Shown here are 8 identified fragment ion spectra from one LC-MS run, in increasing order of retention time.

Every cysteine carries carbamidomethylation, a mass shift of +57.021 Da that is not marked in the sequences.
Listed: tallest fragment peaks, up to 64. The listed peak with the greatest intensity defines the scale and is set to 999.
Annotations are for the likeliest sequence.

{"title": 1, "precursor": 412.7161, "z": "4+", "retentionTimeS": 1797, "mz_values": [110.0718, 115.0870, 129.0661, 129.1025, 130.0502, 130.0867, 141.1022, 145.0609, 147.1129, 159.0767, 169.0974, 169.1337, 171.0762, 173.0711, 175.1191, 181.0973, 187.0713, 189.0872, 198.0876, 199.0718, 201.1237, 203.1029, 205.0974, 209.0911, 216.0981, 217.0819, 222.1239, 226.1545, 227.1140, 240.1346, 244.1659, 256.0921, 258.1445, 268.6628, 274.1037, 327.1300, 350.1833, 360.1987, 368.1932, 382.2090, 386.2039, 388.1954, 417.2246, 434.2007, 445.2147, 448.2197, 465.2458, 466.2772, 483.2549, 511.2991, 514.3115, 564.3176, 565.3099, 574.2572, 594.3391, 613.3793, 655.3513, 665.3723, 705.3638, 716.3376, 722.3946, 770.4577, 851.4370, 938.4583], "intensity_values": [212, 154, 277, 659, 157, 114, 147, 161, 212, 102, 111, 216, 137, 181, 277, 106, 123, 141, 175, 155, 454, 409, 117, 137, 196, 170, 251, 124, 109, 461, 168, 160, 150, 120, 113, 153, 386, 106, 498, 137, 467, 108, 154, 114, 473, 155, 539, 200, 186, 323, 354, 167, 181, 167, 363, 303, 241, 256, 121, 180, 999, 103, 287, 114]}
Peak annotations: [(147.11, "y1 +K"), (466.28, "y3 +YR"), (594.34, "y4 +Q"), (665.37, "y5 +A"), (722.39, "y6 +G"), (851.44, "y7 +E"), (258.14, "b2 +EK"), (386.20, "b3 +Q"), (483.25, "b4 +P"), (129.10, "y1-H2O"), (130.09, "y1-NH3"), (705.36, "y6-NH3"), (240.13, "b2-H2O"), (368.19, "b3-H2O"), (465.25, "b4-H2O"), (564.32, "b5-H2O"), (198.09, "internal-AGS-H2O"), (216.10, "internal-AGS"), (256.09, "internal-GSE-H2O"), (274.10, "internal-GSE")]
First choice: EKQPVAGSEGAQYRK
Confidence: firm
Calculated monoisotopic mass: 1646.8376 Da | Species: Homo sapiens | Neutral mass: 1646.835 Da

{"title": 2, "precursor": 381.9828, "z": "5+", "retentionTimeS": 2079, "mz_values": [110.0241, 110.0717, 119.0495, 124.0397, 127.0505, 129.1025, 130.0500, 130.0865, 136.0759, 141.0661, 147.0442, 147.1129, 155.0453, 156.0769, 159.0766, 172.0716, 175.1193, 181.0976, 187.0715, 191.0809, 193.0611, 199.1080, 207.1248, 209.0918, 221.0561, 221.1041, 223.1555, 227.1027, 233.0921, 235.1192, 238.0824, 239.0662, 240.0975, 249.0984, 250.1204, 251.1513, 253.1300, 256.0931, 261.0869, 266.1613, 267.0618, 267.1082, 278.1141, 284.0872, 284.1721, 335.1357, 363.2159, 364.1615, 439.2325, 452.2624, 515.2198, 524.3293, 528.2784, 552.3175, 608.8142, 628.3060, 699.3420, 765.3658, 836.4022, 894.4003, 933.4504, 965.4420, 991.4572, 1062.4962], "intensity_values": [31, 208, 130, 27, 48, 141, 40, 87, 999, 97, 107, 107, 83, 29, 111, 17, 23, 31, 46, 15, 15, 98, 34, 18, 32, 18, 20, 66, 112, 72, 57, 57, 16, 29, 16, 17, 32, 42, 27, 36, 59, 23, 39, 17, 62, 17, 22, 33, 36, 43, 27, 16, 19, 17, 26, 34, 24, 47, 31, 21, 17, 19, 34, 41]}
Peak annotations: [(147.11, "y1 +K"), (284.17, "y2 +H"), (452.26, "y4 +AP"), (608.81, "y10²⁺"), (278.11, "b2 +YN"), (335.14, "b3 +G"), (129.10, "y1-H2O"), (130.09, "y1-NH3"), (266.16, "y2-H2O"), (363.22, "y3-H2O"), (261.09, "b2-NH3"), (250.12, "a2"), (159.08, "internal-GE-CO"), (172.07, "internal-NG"), (187.07, "internal-GE"), (199.11, "internal-EP-CO"), (207.12, "internal-PH-CO"), (209.09, "internal-EP-H2O"), (223.16, "internal-HI-CO"), (227.10, "internal-EP"), (235.12, "internal-PH"), (249.10, "internal-EH-H2O"), (251.15, "internal-HI"), (267.11, "internal-EH"), (364.16, "internal-PEH"), (515.22, "internal-ERND"), (110.07, "imm(H)"), (136.08, "imm(Y)")]
First choice: YNGEPEHIERNDAPHK
Confidence: good
Calculated monoisotopic mass: 1904.8765 Da | Species: Homo sapiens | Neutral mass: 1904.878 Da

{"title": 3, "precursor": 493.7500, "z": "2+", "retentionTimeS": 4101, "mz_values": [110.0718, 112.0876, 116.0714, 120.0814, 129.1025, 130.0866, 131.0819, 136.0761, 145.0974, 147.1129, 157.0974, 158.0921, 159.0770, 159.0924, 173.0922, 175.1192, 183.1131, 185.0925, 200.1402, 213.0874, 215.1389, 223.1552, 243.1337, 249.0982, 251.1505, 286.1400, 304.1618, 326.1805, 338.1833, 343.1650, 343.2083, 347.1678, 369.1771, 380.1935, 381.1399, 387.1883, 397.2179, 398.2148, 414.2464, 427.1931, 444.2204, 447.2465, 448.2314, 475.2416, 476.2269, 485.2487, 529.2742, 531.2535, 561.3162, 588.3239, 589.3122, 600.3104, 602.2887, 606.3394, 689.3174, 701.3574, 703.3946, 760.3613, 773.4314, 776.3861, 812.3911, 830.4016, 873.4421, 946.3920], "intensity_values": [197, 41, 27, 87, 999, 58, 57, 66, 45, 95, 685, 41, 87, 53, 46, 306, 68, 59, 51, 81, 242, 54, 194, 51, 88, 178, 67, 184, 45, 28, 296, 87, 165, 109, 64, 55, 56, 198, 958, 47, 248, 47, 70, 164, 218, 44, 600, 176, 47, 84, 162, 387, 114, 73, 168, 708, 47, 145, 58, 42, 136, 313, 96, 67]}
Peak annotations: [(175.12, "y1 +R"), (343.21, "y3 +PA"), (414.25, "y4 +A"), (529.27, "y5 +D"), (600.31, "y6 +A"), (701.36, "y7 +T"), (830.40, "y8 +E"), (157.10, "b1 +[+43.0058]-L"), (286.14, "b2 +E"), (387.19, "b3 +T"), (158.09, "y1-NH3"), (326.18, "y3-NH3"), (397.22, "y4-NH3"), (369.18, "b3-H2O"), (129.10, "a1"), (145.10, "internal-TA-CO"), (173.09, "internal-TA"), (112.09, "imm(R-NH3)")]
First choice: [+43.0058]-LETADAPAR
Confidence: firm
Calculated monoisotopic mass: 985.4829 Da | Species: Homo sapiens | Neutral mass: 985.485 Da

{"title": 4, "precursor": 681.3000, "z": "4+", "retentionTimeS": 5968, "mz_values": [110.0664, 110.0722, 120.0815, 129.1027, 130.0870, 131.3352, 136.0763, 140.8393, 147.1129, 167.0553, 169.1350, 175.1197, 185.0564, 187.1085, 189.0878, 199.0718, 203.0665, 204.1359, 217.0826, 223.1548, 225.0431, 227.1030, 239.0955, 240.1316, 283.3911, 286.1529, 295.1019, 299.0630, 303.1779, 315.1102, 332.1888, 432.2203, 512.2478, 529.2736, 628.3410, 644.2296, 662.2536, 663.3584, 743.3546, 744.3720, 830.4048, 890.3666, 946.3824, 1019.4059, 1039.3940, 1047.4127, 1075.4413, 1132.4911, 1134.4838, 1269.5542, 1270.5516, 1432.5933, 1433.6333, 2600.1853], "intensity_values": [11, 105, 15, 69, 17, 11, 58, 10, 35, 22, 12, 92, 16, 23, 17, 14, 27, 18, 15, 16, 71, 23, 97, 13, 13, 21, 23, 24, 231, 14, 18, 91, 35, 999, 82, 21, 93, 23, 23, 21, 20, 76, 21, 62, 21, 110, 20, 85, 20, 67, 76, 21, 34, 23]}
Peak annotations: [(175.12, "y1 +R"), (303.18, "y2 +Q"), (432.22, "y3 +E"), (529.27, "y4 +P"), (628.34, "y5 +V"), (743.35, "y6 +D"), (830.40, "y7 +S"), (662.25, "b5"), (890.37, "b7 +LD"), (1019.41, "b8 +E"), (1132.49, "b9 +L"), (1269.55, "b10 +H"), (1432.59, "b11 +Y"), (946.38, "b15²⁺"), (1047.41, "b17²⁺ +SD"), (286.15, "y2-NH3"), (512.25, "y4-NH3"), (185.06, "internal-DS-H2O"), (189.09, "internal-DT-CO"), (199.07, "internal-DT-H2O"), (203.07, "internal-DS"), (217.08, "internal-DT"), (227.10, "internal-PE"), (110.07, "imm(H)"), (136.08, "imm(Y)"), (1270.55, "b10 isotope")]
First choice: TRCEDLDELHYQDTDSDVPEQR selected as M+1
Confidence: good
Calculated monoisotopic mass: 2720.1620 Da | Species: Homo sapiens | Neutral mass: 2721.171 Da (M+1 peak)

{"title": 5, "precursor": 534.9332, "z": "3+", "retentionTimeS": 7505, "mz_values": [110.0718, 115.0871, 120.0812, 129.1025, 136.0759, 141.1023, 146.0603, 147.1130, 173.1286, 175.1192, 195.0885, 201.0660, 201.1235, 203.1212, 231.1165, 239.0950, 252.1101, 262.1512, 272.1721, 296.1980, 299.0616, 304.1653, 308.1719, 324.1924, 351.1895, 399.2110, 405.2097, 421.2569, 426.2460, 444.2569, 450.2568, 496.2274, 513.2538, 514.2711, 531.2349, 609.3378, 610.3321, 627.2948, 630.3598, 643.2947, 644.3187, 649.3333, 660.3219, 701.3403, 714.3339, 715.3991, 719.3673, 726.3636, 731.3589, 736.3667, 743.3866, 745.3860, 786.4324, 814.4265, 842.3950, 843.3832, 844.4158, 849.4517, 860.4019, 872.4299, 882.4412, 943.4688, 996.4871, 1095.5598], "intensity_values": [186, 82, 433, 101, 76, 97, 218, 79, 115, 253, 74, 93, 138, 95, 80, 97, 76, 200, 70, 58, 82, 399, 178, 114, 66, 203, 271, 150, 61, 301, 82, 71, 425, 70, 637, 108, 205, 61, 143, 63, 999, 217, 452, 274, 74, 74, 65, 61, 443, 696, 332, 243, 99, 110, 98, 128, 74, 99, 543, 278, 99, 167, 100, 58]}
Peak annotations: [(175.12, "y1 +R"), (262.15, "y2 +S"), (399.21, "y3 +H"), (513.25, "y4 +N"), (660.32, "y5 +F"), (731.36, "y6 +A"), (860.40, "y7 +E"), (531.23, "b4"), (644.32, "b5 +L"), (743.39, "b6 +V"), (872.43, "b7 +E"), (943.47, "b8 +A"), (496.23, "y4-NH3"), (643.29, "y5-NH3"), (714.33, "y6-NH3"), (842.40, "y7-H2O"), (843.38, "y7-NH3"), (627.29, "b5-NH3"), (726.36, "b6-NH3"), (252.11, "internal-NH"), (110.07, "imm(H)"), (120.08, "imm(F)")]
First choice: QRMDLVEAFNHSR
Confidence: firm
Calculated monoisotopic mass: 1601.7733 Da | Species: Homo sapiens | Neutral mass: 1601.778 Da
Looks chimeric with: RLSSPCIMVVNHDASSIPR (4+), giving y2 272.17, b4 444.26, y6 630.36, b6 701.34, y7 745.39, b7 814.43, y8 882.44, y9 996.49, y10 1095.56

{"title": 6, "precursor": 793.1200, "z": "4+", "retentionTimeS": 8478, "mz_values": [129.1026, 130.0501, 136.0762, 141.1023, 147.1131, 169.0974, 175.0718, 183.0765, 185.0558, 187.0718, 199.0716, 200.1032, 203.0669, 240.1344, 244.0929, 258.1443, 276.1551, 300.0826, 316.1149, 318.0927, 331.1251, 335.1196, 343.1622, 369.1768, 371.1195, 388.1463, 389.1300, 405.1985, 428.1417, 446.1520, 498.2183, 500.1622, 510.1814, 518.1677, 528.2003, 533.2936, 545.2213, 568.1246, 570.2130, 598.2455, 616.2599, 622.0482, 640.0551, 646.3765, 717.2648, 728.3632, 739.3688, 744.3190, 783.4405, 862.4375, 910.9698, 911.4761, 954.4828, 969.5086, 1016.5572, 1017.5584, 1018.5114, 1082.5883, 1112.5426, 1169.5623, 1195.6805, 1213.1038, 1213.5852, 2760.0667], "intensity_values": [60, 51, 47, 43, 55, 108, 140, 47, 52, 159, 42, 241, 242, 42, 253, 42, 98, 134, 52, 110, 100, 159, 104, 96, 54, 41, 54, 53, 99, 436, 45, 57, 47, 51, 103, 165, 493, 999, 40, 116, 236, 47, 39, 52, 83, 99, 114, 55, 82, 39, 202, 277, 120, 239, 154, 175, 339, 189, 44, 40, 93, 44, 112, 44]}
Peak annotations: [(147.11, "y1 +K"), (276.16, "y2 +E"), (405.20, "y3 +E"), (533.29, "y4 +K"), (646.38, "y5 +I"), (783.44, "y6 +H"), (969.51, "y8 +GE"), (1082.59, "y9 +L"), (1195.68, "y10 +L"), (862.44, "y15²⁺"), (910.97, "y16²⁺ +P"), (954.48, "y17²⁺ +S"), (1169.56, "y21²⁺"), (203.07, "b2 +DS"), (318.09, "b3 +D"), (446.15, "b4 +Q"), (545.22, "b5 +V"), (616.26, "b6 +A"), (744.32, "b7 +Q"), (129.10, "y1-H2O"), (258.14, "y2-H2O"), (185.06, "b2-H2O"), (300.08, "b3-H2O"), (428.14, "b4-H2O"), (528.20, "b5-NH3"), (598.25, "b6-H2O"), (175.07, "a2"), (141.10, "internal-PA-CO"), (169.10, "internal-PA"), (187.07, "internal-GE"), (200.10, "internal-AQ"), (240.13, "internal-PAA"), (244.09, "internal-DQ"), (316.11, "internal-GEE"), (331.13, "internal-SDQ"), (343.16, "internal-DQV"), (369.18, "internal-PAAE"), (388.15, "internal-QSDG"), (389.13, "internal-SDGE"), (498.22, "internal-PAAEE"), (911.48, "y16²⁺ isotope")]
First choice: DSDQVAQSDGEESPAAEEQLLGEHIKEEK selected as M+1
Confidence: good
Calculated monoisotopic mass: 3167.4378 Da | Species: Homo sapiens | Neutral mass: 3168.451 Da (M+1 peak)

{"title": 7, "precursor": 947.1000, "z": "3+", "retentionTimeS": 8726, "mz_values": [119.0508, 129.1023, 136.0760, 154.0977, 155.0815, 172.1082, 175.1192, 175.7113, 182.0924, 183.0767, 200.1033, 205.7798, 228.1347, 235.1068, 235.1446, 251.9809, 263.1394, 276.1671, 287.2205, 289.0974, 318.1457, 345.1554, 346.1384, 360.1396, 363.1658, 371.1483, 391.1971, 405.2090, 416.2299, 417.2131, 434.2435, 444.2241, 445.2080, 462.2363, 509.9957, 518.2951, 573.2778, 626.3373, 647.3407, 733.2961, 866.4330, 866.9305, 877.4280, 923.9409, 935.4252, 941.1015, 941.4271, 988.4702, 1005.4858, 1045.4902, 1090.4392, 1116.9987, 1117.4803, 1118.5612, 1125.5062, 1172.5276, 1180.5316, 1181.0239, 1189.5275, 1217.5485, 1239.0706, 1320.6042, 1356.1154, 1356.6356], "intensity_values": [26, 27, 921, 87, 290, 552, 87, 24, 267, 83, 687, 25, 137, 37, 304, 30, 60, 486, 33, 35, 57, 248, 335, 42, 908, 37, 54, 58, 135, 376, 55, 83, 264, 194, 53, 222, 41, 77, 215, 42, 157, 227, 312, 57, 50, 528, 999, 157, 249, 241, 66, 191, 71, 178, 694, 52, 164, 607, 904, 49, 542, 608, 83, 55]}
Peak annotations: [(175.12, "y1 +R"), (276.17, "y2 +T"), (405.21, "y3 +E"), (518.30, "y4 +I"), (647.34, "y5 +E"), (877.43, "y7 +TE"), (1005.49, "y8 +Q"), (1118.56, "y9 +I"), (866.43, "y14²⁺"), (923.94, "y15²⁺ +D"), (988.47, "y16²⁺ +E"), (1045.49, "y17²⁺ +N"), (1125.51, "y18²⁺ +C"), (1189.53, "y19²⁺ +Q"), (1239.07, "y20²⁺ +V"), (1320.60, "y21²⁺ +Y"), (1356.12, "y22²⁺ +A"), (200.10, "b2 +QA"), (363.17, "b3 +Y"), (462.24, "b4 +V"), (1117.00, "y18-NH3²⁺"), (1180.53, "y19-H2O²⁺"), (1181.02, "y19-NH3²⁺"), (182.09, "b2-H2O"), (183.08, "b2-NH3"), (345.16, "b3-H2O"), (346.14, "b3-NH3"), (444.22, "b4-H2O"), (445.21, "b4-NH3"), (573.28, "b5-NH3"), (733.30, "b6-NH3"), (1090.44, "b9-H2O"), (172.11, "a2"), (434.24, "a4"), (941.10, "prec-H2O³⁺"), (941.43, "prec-NH3³⁺"), (228.13, "internal-VQ"), (235.11, "internal-AY"), (235.14, "internal-YV-CO"), (263.14, "internal-YV"), (289.10, "internal-QC"), (360.14, "internal-TEE"), (391.20, "internal-YVQ"), (136.08, "imm(Y)"), (866.93, "y14²⁺ isotope")]
First choice: QAYVQCNEDNVERDIQTEEIETR
Confidence: firm
Calculated monoisotopic mass: 2838.2726 Da | Species: Homo sapiens | Neutral mass: 2838.278 Da

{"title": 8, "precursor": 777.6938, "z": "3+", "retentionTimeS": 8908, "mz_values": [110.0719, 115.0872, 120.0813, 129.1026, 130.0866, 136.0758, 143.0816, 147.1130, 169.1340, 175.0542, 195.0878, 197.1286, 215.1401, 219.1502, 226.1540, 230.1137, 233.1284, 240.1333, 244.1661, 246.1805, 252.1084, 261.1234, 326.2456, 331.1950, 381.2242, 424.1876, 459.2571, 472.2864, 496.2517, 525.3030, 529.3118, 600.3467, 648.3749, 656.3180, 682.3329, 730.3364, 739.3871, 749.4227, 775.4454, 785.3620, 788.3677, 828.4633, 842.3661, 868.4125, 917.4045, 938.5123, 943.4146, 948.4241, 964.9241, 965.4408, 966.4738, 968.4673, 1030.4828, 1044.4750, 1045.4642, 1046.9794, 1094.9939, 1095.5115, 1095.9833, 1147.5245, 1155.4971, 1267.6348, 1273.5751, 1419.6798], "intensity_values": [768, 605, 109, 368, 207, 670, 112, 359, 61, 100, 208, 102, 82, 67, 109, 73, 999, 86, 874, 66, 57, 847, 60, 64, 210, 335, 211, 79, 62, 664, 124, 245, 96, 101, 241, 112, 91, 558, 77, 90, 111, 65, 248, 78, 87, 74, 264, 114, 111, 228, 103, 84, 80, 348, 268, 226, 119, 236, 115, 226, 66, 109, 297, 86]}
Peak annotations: [(147.11, "y1 +K"), (244.17, "y2 +P"), (381.22, "y3 +H"), (496.25, "y4 +D"), (682.33, "y5 +W"), (842.37, "y6 +C"), (943.41, "y7 +T"), (1044.48, "y8 +T"), (1273.58, "y10 +TQ"), (964.92, "y15²⁺"), (1094.99, "y17²⁺ +PY"), (730.34, "y17³⁺"), (143.08, "b1 +[+43.0058]-V"), (240.13, "b2 +P"), (129.10, "y1-H2O"), (130.09, "y1-NH3"), (226.15, "y2-H2O"), (1155.50, "y9-NH3"), (115.09, "a1"), (230.11, "internal-QT"), (233.13, "internal-PY-CO"), (252.11, "internal-NH"), (261.12, "internal-PY"), (424.19, "internal-PYY"), (110.07, "imm(H)"), (136.08, "imm(Y)")]
First choice: [+43.0058]-VPYYINHQTQTTCWDHPK
Confidence: firm
Calculated monoisotopic mass: 2330.0539 Da | Species: Homo sapiens | Neutral mass: 2330.060 Da

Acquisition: Sample organism: Homo sapiens. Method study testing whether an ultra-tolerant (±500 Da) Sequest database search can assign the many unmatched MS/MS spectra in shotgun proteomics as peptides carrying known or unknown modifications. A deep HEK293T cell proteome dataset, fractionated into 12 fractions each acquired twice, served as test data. Sample details: strain: HEK293T; material: cells; method: Q Exactive, data-dependent MS/MS. Enzyme used for proteolysis: trypsin. Fragmented by HCD.